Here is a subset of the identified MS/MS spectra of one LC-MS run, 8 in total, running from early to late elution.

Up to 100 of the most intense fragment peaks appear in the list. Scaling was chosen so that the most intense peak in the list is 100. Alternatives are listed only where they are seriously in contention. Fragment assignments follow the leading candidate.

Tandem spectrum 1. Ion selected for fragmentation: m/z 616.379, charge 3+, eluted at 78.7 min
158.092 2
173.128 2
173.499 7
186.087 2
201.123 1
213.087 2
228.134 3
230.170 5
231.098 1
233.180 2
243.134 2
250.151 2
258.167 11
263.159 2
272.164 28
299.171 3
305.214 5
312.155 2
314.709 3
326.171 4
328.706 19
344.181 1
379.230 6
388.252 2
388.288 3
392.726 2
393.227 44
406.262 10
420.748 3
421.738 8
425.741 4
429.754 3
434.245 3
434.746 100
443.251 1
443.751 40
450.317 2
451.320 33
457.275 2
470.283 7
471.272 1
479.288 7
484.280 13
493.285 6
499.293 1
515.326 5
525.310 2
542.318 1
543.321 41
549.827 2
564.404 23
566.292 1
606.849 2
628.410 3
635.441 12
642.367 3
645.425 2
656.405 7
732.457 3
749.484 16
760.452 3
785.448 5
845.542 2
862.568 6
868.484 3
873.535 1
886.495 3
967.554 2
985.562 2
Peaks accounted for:
y1 451.320
y2 564.404
y3 635.441
y4 749.484
y5 862.568
b1 406.262
b2 543.321
b2 2+ 272.164
b3 656.405
b3 2+ 328.706
b4 785.448
b4 2+ 393.227
b5 886.495
b5 2+ 443.751
b6 985.562
b6 2+ 493.285
b7 2+ 549.827
b8 2+ 606.849
b9 2+ 642.367
y4-NH3 732.457
y5-NH3 845.542
b2-H2O 525.310
b2-H2O 2+ 263.159
b5-H2O 868.484
b5-H2O 2+ 434.746
b6-H2O 967.554
b6-H2O 2+ 484.280
a2 515.326
a3 628.410
internal NA-CO 158.092
internal TV-CO 173.128
internal NA 186.087
internal TV 201.123
internal ET-H2O 213.087
internal IN 228.134
internal ET 231.098
internal IE 243.134
internal INA 299.171
internal IET-H2O 326.171
internal IET 344.181
internal IETV 443.251
cleaved tag 305.214
Leading candidate: (tmtpro)-THIETVINALK(tmtpro) (secure)

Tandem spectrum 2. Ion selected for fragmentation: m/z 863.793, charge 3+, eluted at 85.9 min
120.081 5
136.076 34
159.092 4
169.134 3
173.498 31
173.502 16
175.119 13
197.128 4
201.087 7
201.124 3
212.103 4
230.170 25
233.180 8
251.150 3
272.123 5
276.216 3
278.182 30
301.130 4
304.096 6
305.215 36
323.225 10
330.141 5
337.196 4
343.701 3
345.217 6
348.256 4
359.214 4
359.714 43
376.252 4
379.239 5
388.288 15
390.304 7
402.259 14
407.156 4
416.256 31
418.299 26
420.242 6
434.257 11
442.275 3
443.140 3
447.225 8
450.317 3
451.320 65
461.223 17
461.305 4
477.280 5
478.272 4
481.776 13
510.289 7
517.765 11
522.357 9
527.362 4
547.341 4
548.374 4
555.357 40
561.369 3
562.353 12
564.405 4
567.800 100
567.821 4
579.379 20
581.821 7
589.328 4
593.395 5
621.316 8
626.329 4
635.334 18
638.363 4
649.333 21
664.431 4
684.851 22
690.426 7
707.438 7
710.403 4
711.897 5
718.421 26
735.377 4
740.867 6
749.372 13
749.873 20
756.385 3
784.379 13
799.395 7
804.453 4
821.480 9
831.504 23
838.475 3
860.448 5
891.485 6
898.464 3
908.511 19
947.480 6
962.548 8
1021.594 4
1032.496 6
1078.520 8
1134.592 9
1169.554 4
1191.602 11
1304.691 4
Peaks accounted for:
y1 451.320
y2 579.379
y3 707.438
y4 821.480
y5 908.511
y6 1021.594
b1 418.299
b2 555.357
b2 2+ 278.182
b3 718.421
b3 2+ 359.714
b4 831.504
b4 2+ 416.256
b5 962.548
b5 2+ 481.776
b6 2+ 510.289
b7 1134.592
b7 2+ 567.800
b8 2+ 649.333
b9 2+ 684.851
b10 2+ 749.372
y2-H2O 561.369
y2-NH3 562.353
y4-NH3 804.453
y5-NH3 891.485
a1 390.304
a2 527.362
a3 690.426
internal AE 201.087
internal LS 201.124
internal AEA 272.123
internal HY 301.130
internal MGD 304.096
internal SNQ 330.141
internal GDYA 407.156
immonium Y 136.076
cleaved tag 305.215
b10 2+ iso1 749.873
Leading candidate: (tmtpro)-LHYIMGDYAEALSNQQK(tmtpro) (secure)

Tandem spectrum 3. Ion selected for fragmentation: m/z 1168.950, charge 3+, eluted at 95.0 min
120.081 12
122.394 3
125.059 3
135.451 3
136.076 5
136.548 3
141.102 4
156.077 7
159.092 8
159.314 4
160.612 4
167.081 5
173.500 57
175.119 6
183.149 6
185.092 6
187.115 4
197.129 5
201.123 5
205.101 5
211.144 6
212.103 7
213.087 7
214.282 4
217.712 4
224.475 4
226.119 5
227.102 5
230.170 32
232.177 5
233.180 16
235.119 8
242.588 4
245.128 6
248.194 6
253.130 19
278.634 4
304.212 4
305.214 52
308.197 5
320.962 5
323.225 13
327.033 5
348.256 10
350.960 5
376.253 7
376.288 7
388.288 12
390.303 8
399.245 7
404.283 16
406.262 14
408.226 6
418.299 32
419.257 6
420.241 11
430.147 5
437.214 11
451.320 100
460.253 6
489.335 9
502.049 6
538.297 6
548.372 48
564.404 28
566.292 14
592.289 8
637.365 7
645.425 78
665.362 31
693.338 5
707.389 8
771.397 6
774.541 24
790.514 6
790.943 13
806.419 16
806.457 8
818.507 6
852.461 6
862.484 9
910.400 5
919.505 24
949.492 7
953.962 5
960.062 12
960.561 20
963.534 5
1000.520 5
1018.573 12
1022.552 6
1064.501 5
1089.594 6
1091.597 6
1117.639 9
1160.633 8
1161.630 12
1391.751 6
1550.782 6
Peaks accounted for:
y1 451.320
y2 564.404
y4 774.541
b1 420.241
b3 592.289
b4 693.338
b5 806.419
b6 919.505
b7 1018.573
b8 1117.639
immonium F 120.081
cleaved tag 305.214
Leading candidate: (tmtpro)-DGDTLIVVNNPDLLMHC(cam)DQEFPILK(tmtpro) (probable)
Likely interfering peptide: (tmtpro)-TC(cam)VPVLDAWAC(cam)LPPK(tmtpro) [z=2] - y2 548.372, b2 566.292, y3 645.425, b3 665.362, b7 1089.594, b8 1160.633

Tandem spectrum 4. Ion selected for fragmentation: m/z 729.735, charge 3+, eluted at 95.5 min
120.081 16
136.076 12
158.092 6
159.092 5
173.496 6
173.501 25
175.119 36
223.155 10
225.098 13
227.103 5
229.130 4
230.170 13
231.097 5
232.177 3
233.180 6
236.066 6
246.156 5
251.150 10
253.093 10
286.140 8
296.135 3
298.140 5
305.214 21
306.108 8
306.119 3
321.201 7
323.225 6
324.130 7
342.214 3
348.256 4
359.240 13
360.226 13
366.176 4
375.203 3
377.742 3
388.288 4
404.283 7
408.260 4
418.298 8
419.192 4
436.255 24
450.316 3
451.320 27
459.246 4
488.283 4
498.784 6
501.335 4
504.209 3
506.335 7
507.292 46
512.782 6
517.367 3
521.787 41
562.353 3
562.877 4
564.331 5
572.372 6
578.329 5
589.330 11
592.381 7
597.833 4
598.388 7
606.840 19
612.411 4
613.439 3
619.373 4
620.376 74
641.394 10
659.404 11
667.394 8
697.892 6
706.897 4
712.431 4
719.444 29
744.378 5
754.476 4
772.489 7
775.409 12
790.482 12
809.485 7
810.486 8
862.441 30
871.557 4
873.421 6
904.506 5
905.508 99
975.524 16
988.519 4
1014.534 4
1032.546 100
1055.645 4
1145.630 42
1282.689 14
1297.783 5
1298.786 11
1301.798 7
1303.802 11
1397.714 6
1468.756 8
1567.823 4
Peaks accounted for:
y1 175.119
y2 246.156
y3 359.240
y4 488.283
y5 589.330
y6 775.409
y7 862.441
y8 975.524
y9 1032.546
y10 1145.630
y11 1282.689
y12 1397.714
y13 1468.756
y14 1567.823
b1 436.255
b2 507.292
b3 620.376
b4 719.444
b5 790.482
b6 905.508
b7 2+ 521.787
b8 2+ 578.329
b9 2+ 606.840
b11 2+ 706.897
y1-NH3 158.092
y2-NH3 229.130
y3-NH3 342.214
y9-H2O 1014.534
b7-H2O 2+ 512.782
b9-H2O 2+ 597.833
b11-H2O 2+ 697.892
a1 408.260
a3 592.381
internal HL-CO 223.155
internal DH-CO 225.098
internal TE 231.097
internal HL 251.150
internal DH 253.093
internal VAD 286.140
internal ADH 324.130
internal DHL 366.176
internal SWTE 504.209
immonium W 159.092
cleaved tag 305.214
Leading candidate: (tmtpro)-MAIVADHLGLSWTELAR (secure)

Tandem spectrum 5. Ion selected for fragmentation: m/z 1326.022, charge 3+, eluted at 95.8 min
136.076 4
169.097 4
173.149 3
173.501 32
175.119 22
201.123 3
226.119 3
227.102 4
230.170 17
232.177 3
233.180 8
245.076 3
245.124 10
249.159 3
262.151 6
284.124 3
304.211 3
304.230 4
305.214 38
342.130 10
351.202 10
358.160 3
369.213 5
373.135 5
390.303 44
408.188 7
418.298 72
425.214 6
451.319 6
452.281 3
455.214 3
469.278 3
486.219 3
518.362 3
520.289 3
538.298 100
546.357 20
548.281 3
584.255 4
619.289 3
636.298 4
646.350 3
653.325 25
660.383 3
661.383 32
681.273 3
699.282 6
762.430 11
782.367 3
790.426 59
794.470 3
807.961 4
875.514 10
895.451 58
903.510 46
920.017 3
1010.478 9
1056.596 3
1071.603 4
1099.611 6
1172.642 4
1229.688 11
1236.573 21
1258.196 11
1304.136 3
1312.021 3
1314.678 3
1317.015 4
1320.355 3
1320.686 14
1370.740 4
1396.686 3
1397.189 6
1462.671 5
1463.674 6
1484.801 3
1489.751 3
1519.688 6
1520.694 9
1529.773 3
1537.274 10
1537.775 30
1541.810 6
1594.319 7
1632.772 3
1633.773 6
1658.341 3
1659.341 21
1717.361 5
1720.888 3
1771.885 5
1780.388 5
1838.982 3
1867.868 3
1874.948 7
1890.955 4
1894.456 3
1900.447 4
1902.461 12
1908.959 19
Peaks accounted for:
y1 175.119
y2 262.151
y3 425.214
y4 538.298
y5 653.325
y6 782.367
y7 895.451
y8 1010.478
y10 1236.573
y12 1462.671
y13 1519.688
y14 1632.772
y25 2+ 1396.686
y28 2+ 1537.274
y30 2+ 1658.341
b1 418.298
b2 546.357
b3 661.383
b4 790.426
b5 903.510
b7 1071.603
b14 2+ 920.017
b19 2+ 1172.642
b23 2+ 1370.740
y2-NH3 245.124
y3-NH3 408.188
y4-H2O 520.289
y5-NH3 636.298
a1 390.303
a2 518.362
a4 762.430
a5 875.514
precursor-NH3 3+ 1320.355
internal PA 169.097
internal LS 201.123
internal PQ 226.119
internal PE 227.102
internal DE 245.076
internal GPE 284.124
internal PED 342.130
internal DEI 358.160
internal PALS 369.213
internal QDE 373.135
internal DEIP 455.214
internal QDEI 486.219
internal PEDLE 584.255
internal PEDLED 699.282
immonium Y 136.076
cleaved tag 305.214
precursor-NH3 3+ iso1 1320.686
y25 2+ iso1 1397.189
y12 iso1 1463.674
y13 iso1 1520.694
y28 2+ iso1 1537.775
y14 iso1 1633.773
Leading candidate: (tmtpro)-IQDEIPALSVSRPQTGLSFLGPEPEDLEDLYSR (secure)

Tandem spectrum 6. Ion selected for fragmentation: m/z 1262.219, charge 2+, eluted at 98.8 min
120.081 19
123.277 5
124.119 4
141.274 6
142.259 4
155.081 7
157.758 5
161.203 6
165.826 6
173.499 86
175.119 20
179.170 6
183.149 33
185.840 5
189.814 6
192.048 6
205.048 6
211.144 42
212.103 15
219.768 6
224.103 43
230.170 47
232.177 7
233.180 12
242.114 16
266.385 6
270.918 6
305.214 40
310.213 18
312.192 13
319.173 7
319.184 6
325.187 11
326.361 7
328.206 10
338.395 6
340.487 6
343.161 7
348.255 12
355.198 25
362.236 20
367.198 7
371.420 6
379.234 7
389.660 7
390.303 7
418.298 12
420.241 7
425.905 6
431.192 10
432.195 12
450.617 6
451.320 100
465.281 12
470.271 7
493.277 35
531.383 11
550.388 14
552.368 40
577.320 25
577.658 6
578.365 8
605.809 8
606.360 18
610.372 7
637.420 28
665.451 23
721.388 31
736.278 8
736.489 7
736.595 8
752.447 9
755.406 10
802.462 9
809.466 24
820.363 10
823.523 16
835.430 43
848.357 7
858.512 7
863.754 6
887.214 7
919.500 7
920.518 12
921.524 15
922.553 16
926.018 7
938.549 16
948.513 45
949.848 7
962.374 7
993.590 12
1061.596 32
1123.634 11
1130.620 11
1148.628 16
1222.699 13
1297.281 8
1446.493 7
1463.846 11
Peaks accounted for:
y1 451.320
y2 552.368
y3 665.451
y4 736.489
y5 823.523
y6 938.549
b1 362.236
b2 493.277
b3 606.360
b4 721.388
b5 835.430
b6 948.513
b7 1061.596
b8 1148.628
y6-NH3 921.524
b8-H2O 1130.620
a2 465.281
a3 578.365
a6 920.518
internal PNL 325.187
internal IDN 343.161
cleaved tag 305.214
Leading candidate: (tmtpro)-GMIDNLLSPNLIDSALTK(tmtpro) (secure)

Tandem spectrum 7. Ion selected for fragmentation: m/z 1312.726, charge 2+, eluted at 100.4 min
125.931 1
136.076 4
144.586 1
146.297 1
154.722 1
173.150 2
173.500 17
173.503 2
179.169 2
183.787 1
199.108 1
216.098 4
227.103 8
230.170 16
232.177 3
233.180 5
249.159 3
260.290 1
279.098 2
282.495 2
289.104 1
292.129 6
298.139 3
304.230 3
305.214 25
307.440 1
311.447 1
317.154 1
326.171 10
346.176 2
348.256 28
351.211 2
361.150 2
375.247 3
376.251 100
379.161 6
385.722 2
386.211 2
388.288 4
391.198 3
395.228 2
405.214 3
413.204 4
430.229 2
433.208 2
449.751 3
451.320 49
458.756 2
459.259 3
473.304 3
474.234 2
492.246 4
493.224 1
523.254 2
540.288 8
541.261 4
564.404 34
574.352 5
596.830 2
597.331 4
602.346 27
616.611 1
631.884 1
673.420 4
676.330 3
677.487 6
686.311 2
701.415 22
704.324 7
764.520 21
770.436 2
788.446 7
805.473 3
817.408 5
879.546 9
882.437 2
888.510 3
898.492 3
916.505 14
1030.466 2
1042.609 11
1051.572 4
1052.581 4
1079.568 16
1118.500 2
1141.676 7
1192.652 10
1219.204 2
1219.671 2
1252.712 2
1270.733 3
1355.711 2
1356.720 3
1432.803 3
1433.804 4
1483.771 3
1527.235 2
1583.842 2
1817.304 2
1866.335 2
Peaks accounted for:
y1 451.320
y2 564.404
y3 677.487
y4 764.520
y5 879.546
y6 1042.609
y7 1141.676
y9 1432.803
b1 376.251
b2 473.304
b3 602.346
b4 701.415
b5 788.446
b6 916.505
b7 1079.568
b8 1192.652
b9 1355.711
b10 1483.771
y8-NH3 1252.712
b5-H2O 770.436
b6-H2O 898.492
a1 348.256
a3 574.352
a4 673.420
a6 888.510
a7 1051.572
internal PE-CO 199.108
internal SQ 216.098
internal PE 227.103
internal YD 279.098
internal QY 292.129
internal PEV 326.171
internal SQY-H2O 361.150
internal SQY 379.161
internal YQV 391.198
internal QYI 405.214
internal PEVS 413.204
internal SQYI 492.246
internal PEVSQ 541.261
internal PEVSQY 704.324
immonium Y 136.076
cleaved tag 305.214
a7 iso1 1052.581
b9 iso1 1356.720
y9 iso1 1433.804
Leading candidate: (tmtpro)-APEVSQYIYQVYDSILK(tmtpro) (secure)

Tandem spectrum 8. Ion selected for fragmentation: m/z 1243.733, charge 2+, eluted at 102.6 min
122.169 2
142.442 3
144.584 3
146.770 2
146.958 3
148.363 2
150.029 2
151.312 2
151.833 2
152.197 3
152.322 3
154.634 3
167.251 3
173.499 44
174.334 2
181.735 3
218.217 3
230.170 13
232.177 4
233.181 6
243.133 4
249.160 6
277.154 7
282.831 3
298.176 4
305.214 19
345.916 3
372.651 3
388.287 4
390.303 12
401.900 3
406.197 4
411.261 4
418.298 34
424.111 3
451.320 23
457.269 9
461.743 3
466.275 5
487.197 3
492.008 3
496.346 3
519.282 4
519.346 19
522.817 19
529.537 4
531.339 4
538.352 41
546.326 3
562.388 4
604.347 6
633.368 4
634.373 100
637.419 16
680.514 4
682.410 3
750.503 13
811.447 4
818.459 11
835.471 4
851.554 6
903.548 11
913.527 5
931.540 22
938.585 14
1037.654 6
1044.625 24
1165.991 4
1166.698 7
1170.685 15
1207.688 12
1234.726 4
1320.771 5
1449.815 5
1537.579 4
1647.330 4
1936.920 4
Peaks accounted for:
y1 451.320
y2 538.352
y3 637.419
y4 750.503
y5 851.554
y6 938.585
y7 1037.654
y8 1166.698
b1 418.298
b2 519.346
b3 634.373
b5 818.459
b6 931.540
b7 1044.625
b8 1207.688
b9 1320.771
b10 1449.815
b6-H2O 913.527
a1 390.303
a6 903.548
precursor-H2O 2+ 1234.726
internal LE 243.133
internal LY-CO 249.160
internal LY 277.154
internal PSL 298.176
internal YLE 406.197
internal PSLL 411.261
internal LYLE 519.282
cleaved tag 305.214
Leading candidate: (tmtpro)-LTDPSLLYLEVSTLVSK(tmtpro) (secure)

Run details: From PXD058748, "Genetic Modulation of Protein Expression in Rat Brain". The analysed material came from Rattus norvegicus. Brain proteomes of two parental rat strains and 29 HXB/BXH recombinant inbred strains were profiled by TMT-based proteomics to map genetic regulation of protein expression. Runs are fractions of pooled TMT-labelled samples, so individual strains are mixed within each run. The sample: material: whole brain. Digested with trypsin. Instrument: Orbitrap Fusion; fragmentation: HCD.